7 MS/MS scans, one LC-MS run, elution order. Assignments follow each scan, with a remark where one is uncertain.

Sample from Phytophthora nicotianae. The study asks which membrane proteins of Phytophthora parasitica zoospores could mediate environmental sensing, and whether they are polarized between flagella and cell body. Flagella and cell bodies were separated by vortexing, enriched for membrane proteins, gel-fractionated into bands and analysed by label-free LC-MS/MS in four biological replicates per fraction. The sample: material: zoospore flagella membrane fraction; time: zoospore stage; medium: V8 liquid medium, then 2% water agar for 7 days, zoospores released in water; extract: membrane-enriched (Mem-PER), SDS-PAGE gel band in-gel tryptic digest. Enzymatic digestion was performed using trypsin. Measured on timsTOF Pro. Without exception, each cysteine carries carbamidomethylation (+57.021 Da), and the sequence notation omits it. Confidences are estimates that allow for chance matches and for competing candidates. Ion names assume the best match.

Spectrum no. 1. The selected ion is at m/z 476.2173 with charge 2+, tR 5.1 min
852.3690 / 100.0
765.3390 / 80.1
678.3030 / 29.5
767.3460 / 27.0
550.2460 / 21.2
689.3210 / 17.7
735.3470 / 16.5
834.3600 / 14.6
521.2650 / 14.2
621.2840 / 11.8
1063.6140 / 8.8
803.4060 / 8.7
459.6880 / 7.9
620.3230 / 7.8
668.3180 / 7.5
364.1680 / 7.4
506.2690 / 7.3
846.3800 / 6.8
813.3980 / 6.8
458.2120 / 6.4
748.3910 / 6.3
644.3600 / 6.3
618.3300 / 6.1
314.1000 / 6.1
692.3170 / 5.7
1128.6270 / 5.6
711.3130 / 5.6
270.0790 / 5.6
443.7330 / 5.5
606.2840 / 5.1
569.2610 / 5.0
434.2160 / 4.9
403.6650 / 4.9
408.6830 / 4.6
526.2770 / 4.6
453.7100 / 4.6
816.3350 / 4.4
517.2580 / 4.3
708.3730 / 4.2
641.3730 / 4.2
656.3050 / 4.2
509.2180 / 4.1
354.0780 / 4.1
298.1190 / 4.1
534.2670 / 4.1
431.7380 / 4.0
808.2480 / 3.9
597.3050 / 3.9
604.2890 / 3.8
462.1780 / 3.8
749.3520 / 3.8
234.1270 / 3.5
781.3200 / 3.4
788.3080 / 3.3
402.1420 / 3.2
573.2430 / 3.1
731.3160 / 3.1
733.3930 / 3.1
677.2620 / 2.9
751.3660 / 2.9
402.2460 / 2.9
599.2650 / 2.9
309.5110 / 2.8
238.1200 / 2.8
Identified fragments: 364.1680 (y3) | 550.2460 (y4) | 621.2840 (y5) | 678.3030 (y6) | 765.3390 (y7) | 834.3600 (y8-H2O) | 852.3690 (y8)
Ranking:
- VSSGAWGCK 0.90
Modified residues: only the fixed ones | Theoretical neutral mass: 950.4280 Da | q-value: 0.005

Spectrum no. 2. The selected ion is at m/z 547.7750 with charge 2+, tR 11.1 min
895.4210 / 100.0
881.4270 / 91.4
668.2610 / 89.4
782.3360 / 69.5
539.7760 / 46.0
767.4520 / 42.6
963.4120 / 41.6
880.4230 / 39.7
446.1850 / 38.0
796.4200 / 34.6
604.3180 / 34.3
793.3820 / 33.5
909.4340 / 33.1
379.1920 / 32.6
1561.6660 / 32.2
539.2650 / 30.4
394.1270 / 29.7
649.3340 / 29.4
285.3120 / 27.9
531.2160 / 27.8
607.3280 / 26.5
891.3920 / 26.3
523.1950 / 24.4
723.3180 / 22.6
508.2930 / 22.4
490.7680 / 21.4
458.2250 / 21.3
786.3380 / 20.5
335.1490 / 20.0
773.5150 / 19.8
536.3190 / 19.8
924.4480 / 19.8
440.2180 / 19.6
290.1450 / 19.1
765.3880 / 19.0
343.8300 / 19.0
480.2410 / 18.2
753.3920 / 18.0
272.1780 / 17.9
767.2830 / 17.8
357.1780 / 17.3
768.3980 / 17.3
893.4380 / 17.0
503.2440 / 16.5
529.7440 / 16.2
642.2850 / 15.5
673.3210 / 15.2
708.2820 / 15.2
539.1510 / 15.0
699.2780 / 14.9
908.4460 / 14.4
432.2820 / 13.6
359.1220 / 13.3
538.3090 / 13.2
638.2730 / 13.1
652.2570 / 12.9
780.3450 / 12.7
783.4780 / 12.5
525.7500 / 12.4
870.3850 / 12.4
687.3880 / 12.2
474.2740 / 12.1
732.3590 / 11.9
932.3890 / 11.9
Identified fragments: -
Ranking: no peptide assigned

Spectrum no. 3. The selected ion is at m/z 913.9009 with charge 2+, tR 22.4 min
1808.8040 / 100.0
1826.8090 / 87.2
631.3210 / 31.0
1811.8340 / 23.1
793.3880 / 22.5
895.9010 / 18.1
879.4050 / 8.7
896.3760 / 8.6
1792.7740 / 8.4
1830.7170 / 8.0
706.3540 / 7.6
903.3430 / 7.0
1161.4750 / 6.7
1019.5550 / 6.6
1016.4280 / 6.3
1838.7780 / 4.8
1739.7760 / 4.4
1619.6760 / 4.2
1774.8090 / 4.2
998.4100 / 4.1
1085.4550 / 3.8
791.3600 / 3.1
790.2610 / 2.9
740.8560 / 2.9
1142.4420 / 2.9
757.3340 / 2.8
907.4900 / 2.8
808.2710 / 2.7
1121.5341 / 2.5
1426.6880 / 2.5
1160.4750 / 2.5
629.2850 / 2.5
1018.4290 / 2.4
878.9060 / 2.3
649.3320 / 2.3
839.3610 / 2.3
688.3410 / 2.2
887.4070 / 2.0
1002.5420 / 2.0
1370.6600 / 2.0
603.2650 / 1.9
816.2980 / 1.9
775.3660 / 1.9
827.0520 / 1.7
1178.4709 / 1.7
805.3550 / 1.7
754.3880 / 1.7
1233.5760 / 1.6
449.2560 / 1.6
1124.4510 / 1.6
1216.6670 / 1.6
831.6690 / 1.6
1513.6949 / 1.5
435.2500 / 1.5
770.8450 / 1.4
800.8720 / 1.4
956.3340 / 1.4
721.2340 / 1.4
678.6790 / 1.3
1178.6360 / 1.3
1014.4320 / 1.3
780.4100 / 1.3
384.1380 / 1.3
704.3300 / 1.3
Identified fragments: -
Ranking: no peptide assigned

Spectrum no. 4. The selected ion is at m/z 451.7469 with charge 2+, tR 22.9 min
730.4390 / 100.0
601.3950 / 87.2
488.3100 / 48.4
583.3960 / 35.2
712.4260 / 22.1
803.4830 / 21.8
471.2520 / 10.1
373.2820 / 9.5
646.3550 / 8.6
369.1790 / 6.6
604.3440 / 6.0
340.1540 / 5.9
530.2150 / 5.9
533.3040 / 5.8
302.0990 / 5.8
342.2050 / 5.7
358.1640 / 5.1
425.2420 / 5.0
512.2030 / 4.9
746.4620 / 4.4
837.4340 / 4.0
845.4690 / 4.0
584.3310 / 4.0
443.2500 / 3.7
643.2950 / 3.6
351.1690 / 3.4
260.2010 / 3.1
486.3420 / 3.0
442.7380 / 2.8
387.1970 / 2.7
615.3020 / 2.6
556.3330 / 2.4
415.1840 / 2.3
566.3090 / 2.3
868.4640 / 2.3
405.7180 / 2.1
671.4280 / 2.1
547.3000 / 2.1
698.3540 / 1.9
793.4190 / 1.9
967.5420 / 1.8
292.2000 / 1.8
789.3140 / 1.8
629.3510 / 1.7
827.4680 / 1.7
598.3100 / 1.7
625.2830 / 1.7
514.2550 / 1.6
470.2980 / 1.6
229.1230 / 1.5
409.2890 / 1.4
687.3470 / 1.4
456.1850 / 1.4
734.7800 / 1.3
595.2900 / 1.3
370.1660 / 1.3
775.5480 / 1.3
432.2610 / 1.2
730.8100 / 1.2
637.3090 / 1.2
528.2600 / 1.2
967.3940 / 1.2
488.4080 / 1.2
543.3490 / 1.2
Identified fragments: 260.2010 (y2) | 292.2000 (y5-H2O^2) | 302.0990 (b3) | 340.1540 (DEI-H2O internal) | 342.2050 (IDL internal) | 358.1640 (DEI internal) | 373.2820 (y3) | 415.1840 (b4) | 442.7380 (prec-H2O^2) | 470.2980 (y4-H2O) | 488.3100 (y4) | 512.2030 (b5-H2O) | 530.2150 (b5) | 601.3950 (y5) | 615.3020 (a6) | 625.2830 (b6-H2O) | 643.2950 (b6) | 712.4260 (y6-H2O) | 730.4390 (y6) | 845.4690 (y7)
Ranking:
- GDEIDLIK 0.95
Modified residues: none | Theoretical neutral mass: 901.4757 Da | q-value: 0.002

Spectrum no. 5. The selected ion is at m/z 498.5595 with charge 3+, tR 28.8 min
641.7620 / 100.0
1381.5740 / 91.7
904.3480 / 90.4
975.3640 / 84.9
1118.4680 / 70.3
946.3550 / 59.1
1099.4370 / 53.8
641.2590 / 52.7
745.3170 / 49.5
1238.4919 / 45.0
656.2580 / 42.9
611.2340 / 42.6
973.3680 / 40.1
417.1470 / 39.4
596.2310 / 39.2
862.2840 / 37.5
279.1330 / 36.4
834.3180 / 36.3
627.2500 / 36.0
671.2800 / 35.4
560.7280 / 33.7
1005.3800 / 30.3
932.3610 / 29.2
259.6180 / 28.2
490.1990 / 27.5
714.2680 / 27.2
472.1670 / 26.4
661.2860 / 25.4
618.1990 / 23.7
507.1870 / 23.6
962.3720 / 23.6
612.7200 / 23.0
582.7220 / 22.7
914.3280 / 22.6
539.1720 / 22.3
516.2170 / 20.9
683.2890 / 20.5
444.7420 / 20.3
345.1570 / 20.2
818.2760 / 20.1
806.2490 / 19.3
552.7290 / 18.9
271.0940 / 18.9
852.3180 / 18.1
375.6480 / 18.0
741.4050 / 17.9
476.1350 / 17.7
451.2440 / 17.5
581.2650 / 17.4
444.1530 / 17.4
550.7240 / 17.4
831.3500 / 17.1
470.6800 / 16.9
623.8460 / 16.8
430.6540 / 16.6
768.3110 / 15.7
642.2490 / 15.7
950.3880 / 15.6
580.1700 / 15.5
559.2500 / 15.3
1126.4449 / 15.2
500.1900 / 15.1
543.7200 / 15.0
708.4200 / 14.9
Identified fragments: -
Ranking: unidentified

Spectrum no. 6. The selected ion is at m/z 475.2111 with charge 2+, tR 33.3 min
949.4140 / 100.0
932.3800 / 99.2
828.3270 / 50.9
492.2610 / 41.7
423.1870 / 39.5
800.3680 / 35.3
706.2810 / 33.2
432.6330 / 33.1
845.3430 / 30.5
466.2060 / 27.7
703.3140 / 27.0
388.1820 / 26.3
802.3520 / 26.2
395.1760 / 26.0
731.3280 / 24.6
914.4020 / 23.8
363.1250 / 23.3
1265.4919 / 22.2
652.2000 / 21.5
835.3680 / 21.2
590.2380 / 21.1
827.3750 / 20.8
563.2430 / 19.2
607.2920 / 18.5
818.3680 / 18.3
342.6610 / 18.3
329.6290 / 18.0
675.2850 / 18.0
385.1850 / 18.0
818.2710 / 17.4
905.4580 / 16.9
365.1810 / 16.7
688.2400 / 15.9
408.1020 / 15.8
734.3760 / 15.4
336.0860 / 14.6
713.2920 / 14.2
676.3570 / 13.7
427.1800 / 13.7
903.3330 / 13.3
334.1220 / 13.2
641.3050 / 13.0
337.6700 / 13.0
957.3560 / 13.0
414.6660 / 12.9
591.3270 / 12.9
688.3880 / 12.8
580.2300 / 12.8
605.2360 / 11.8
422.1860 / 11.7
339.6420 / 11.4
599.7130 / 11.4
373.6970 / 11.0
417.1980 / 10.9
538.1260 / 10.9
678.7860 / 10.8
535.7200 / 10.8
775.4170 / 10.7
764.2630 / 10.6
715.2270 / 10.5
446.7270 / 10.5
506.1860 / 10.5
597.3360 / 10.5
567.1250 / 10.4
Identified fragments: -
Ranking: none found

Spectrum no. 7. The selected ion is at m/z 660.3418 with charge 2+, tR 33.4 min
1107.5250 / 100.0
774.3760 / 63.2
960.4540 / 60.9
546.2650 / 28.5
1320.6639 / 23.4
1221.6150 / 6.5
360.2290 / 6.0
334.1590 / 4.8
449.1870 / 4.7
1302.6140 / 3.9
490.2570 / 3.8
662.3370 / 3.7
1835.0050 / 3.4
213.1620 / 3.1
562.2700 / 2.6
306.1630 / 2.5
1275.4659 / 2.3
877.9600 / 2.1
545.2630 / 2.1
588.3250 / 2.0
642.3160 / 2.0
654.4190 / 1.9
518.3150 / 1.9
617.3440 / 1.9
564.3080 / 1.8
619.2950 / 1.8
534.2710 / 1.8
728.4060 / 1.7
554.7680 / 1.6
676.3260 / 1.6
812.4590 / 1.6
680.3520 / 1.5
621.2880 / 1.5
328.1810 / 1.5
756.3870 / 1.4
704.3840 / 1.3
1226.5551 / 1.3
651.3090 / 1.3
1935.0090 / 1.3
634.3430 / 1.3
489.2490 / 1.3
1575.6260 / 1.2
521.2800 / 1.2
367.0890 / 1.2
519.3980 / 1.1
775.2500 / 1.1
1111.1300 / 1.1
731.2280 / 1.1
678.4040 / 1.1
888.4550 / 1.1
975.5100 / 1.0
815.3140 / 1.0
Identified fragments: 213.1620 (b2) | 360.2290 (b3) | 545.2630 (y9-H2O^2) | 546.2650 (y5) | 562.2700 (IFWD internal) | 642.3160 (y6-NH3) | 774.3760 (y7) | 888.4550 (b8) | 960.4540 (y8) | 1107.5250 (y9)
Ranking:
- VIFWDLGGQER 0.95
Modified residues: none | Theoretical neutral mass: 1318.6670 Da | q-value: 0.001